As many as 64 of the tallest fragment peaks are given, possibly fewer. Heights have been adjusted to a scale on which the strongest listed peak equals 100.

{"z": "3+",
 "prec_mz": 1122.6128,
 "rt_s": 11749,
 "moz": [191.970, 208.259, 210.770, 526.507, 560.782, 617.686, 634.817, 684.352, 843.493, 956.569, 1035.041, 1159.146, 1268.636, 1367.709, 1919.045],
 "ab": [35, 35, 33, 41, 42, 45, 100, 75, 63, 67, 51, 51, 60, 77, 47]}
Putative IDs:
- TAVM(+15.99)VSHIADLNVIITSSEVEALILENNLIK - 60%
- anything else - 40%
Peak assignments: y7 at 843.49, y8 at 956.57, b12 at 1268.64, b12++ at 634.82, b13 at 1367.71, b13++ at 684.35

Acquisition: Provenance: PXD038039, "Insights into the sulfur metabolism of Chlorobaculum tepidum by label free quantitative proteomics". Source organism: Chlorobaculum tepidum TLS. Conditions of this sample: material: whole cell lysate; time: 40 hours post incubation. The digest was prepared with trypsin. Fragmentation technique: HCD.